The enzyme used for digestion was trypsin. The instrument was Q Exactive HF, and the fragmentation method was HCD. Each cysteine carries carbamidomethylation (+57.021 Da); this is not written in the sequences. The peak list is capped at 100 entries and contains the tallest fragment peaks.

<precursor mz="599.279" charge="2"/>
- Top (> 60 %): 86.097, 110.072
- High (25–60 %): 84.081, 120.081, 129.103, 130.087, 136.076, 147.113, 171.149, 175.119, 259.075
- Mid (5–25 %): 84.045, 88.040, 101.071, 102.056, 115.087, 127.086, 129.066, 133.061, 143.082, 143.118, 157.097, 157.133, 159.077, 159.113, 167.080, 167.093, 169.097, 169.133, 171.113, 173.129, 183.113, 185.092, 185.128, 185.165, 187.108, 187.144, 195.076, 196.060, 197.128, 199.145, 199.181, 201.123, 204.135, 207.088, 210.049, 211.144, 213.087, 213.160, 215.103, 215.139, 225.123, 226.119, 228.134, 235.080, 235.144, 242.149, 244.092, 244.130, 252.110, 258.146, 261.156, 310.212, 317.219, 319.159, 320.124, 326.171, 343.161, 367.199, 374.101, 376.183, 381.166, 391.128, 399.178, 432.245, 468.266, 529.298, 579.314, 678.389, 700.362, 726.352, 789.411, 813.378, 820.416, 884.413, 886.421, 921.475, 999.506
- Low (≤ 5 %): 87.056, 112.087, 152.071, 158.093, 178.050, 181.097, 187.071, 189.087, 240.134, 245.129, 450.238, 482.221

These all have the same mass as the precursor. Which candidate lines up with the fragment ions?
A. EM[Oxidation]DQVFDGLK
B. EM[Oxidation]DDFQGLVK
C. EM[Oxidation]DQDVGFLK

A
The matched b and y ions number 6 for A, 2 for B and 3 for C.

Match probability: 99%
Fragment assignments: 84.045: immonium E-H2O, 84.081: immonium K-NH3, 86.097: immonium L/I, 88.040: immonium D, 101.071: immonium Q, 102.056: a1, 120.081: immonium F, 129.103: y1-H2O, 130.087: y1-NH3, 147.113: y1, 213.087: b2-CH4SO, 259.075: b2-H2O, 317.219: y3, 320.124: FDG internal, 343.161: DQV internal, 374.101: b3-H2O, 391.128: M[Oxidation]DQ internal, 432.245: y4, 579.314: y5, 678.389: y6, 789.411: y7-NH3, 921.475: y8